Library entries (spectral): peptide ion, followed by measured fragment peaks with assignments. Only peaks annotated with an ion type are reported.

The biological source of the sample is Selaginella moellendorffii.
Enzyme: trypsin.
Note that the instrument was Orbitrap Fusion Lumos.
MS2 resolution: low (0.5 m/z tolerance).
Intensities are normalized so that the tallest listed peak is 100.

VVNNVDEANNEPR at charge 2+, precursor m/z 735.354
    272.3 | 14.1% (y2)
    515.4 | 15.5% (y4)
    526.4 | 20.8% (b5)
    629.3 | 33.4% (y5)
    636.7 | 50.2% (y11++)
    686.1 | 35.4% (y12++)
    700.5 | 42.4% (y6)
    701.4 | 15.4% (y6 isotope)
    726.8 | 69.7% (parent-H2O++)
    753.5 | 11.9% (b7-NH3)
    829.6 | 22.9% (y7)
    830.5 | 8.7% (y7 isotope)
    944.7 | 100.0% (y8)
    945.6 | 52.4% (y8 isotope)
    1043.7 | 15.2% (y9)
    1044.8 | 12.1% (y9 isotope)
    1069.8 | 10.8% (b10)
    1157.8 | 9.0% (y10)
    1198.8 | 21.7% (b11)
    1199.8 | 16.8% (b11 isotope)
Match probability: 99%

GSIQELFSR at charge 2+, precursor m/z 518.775
    175.2 | 4.1% (y1)
    240.2 | 17.0% (b3-H2O)
    258.3 | 7.8% (b3)
    262.2 | 31.5% (y2)
    368.4 | 5.4% (b4-H2O)
    381.5 | 8.5% (y6-H2O++)
    386.3 | 14.4% (b4)
    387.2 | 3.2% (b4 isotope)
    390.5 | 22.1% (y6++)
    409.4 | 77.2% (y3)
    410.3 | 17.1% (y3 isotope)
    447.0 | 67.3% (y7++)
    487.4 | 3.1% (a5)
    497.4 | 14.0% (b5-H2O)
    510.1 | 100.0% (parent-H2O++)
    600.5 | 3.4% (a6)
    610.5 | 16.2% (b6-H2O)
    628.5 | 48.0% (b6)
    629.4 | 14.0% (b6 isotope)
    651.5 | 90.6% (y5)
    652.5 | 31.7% (y5 isotope)
    757.6 | 10.5% (b7-H2O)
    762.6 | 5.0% (y6-NH3)
    775.6 | 41.4% (b7)
    776.6 | 17.0% (b7 isotope)
    779.6 | 84.7% (y6)
    780.6 | 35.9% (y6 isotope)
    844.6 | 3.4% (b8-H2O)
    862.7 | 13.1% (b8)
    863.6 | 5.5% (b8 isotope)
    892.7 | 4.3% (y7)
Match probability: 99%

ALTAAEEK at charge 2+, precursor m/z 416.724
    157.1 | 3.3% (a2)
    185.1 | 4.8% (b2)
    286.2 | 2.3% (b3)
    408.0 | 100.0% (parent-H2O++)
    410.2 | 4.4% (b5-H2O)
    476.2 | 2.4% (y4)
    477.1 | 1.0% (y4 isotope)
    547.4 | 4.4% (y5)
    648.5 | 33.2% (y6)
    649.5 | 9.6% (y6 isotope)
Match probability: 98%

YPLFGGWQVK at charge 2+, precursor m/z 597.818
    233.2 | 10.3% (a2)
    261.2 | 9.9% (b2)
    374.3 | 16.7% (y3 or b3)
    467.9 | 5.7% (y8++)
    493.4 | 18.1% (a4)
    516.6 | 98.0% (y9++)
    521.4 | 18.7% (b4)
    578.5 | 5.5% (b5)
    589.2 | 57.7% (parent-H2O++)
    617.5 | 13.5% (y5)
    674.5 | 82.0% (y6)
    675.5 | 26.4% (y6 isotope)
    821.6 | 100.0% (y7)
    822.6 | 37.3% (y7 isotope)
    934.7 | 59.9% (y8)
    935.7 | 25.3% (y8 isotope)
    949.7 | 7.8% (b8)
    950.7 | 5.6% (b8 isotope)
    1031.8 | 12.1% (y9)
    1032.9 | 5.4% (y9 isotope)
    1048.7 | 10.8% (b9)
    1049.7 | 5.8% (b9 isotope)
Match probability: 99%

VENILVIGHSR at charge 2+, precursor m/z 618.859
    343.3 | 17.3% (b3)
    428.3 | 15.4% (a4)
    456.3 | 60.6% (y4)
    504.9 | 39.7% (y9++)
    552.5 | 15.8% (b5-NH3 or y5-NH3)
    569.5 | 100.0% (y5 or b5)
    609.8 | 77.8% (parent-H2O++)
    668.6 | 76.6% (y6)
    669.5 | 17.4% (y6 isotope)
    764.7 | 15.9% (b7-NH3 or y7-NH3)
    781.7 | 88.6% (y7)
    782.7 | 32.6% (y7 isotope)
    894.7 | 19.2% (y8)
    895.7 | 13.6% (y8 isotope)
    1008.8 | 15.3% (y9)
Match probability: 98%